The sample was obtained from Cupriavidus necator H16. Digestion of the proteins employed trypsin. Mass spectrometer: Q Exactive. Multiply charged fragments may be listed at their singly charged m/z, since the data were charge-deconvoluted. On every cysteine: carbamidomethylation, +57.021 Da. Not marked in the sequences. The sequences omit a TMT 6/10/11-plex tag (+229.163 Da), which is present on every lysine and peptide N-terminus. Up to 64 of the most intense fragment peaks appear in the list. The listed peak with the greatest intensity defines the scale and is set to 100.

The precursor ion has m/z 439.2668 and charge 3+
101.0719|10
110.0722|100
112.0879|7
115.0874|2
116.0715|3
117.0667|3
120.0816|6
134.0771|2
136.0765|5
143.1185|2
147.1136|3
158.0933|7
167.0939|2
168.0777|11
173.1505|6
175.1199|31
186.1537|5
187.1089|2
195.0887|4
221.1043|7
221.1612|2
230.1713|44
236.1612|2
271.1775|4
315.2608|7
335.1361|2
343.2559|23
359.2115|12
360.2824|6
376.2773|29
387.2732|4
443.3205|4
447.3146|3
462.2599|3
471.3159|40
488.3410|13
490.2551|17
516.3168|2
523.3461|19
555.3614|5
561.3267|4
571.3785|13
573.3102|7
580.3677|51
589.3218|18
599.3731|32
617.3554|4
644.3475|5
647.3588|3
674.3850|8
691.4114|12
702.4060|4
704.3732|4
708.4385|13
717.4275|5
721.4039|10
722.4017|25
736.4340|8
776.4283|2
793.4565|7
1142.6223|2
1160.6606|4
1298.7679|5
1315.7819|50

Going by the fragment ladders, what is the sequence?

The precursor has m/z 439.2668 and charge 3+, which gives a neutral mass of 1314.779 Da.

The y series goes from the C-terminus, and its starting value is water plus a proton (19.018):
y1 376.2773: +357.2595 = K(+229.16)
y2 523.3461: +147.0688 = F
y3 580.3677: +57.0216 = G
y4 717.4275: +137.0598 = H
Between the last y ion and the whole peptide (MH+): 598.36 = a gap that this step does not resolve

b series, N-terminal residue first, counted from a proton (1.007):
b1 343.2559: +342.2486 = L/I with the terminal +229.16
b2 471.3159: +128.0600 = Q
b3 599.3731: +128.0572 = Q
b4 736.4340: +137.0609 = H
b5 793.4565: +57.0225 = G
Delta mass, final b ion to full peptide (MH+ minus water): 504.32 = a gap consistent with F + K(+229.16)

LQQHGFK is the matched peptide, and its calculated mass is 1314.781 Da. The steps do not tell L from I, so the letters chosen there are not shown by the ladders.

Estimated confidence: 0.99
Labelled peaks: 110.0722 (imm H), 580.3677 (y3), 230.1713 (intact tag), 471.3159 (b2), 599.3731 (b3), 376.2773 (y1), 343.2559 (b1), 523.3461 (y2), 708.4385 (a4), 571.3785 (a3), 101.0719 (imm Q), 736.4340 (b4), 315.2608 (a1), 793.4565 (b5), 120.0816 (imm F), 717.4275 (y4), 443.3205 (a2), 195.0887 (internal HG), 167.0939 (internal HG-28), 776.4283 (b5-17)